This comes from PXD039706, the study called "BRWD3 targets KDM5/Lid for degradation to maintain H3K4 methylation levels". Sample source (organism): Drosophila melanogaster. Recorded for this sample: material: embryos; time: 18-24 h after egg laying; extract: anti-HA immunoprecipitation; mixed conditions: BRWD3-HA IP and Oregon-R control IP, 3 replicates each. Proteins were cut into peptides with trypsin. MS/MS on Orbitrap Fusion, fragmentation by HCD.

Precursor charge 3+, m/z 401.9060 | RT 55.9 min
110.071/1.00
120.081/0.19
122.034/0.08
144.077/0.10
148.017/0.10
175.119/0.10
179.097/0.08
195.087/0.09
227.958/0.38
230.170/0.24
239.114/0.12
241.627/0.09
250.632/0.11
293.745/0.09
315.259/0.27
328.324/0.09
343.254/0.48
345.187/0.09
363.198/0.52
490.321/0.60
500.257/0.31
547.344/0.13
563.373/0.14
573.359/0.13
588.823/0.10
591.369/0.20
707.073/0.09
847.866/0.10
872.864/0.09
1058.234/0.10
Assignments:
y1 +R 175.119
y3 +TS 363.198
y4 +H 500.257
y4++ 250.632
b1 +(+229.16)-I 343.254
b2 +F 490.321
b3 +T 591.369
y3-H2O 345.187
y4-H2O++ 241.627
b3-H2O 573.359
a1 315.259
a3 563.373
int HT 239.114
imm(H) 110.071
imm(F) 120.081
intact tag 230.170
Best hit: (+229.16)-IFTIHTSR, probability 99%
PTMs: a TMT 6/10/11-plex tag on the N-terminus
Chemical formula: C52[13C]4H91N14[15N]O14
Explained intensity: 74%
Bonds covered: 6 of 7
Source protein: 26S proteasome regulatory subunit 4 (Rpt2, P48601)
Observed mass: 1202.696 Da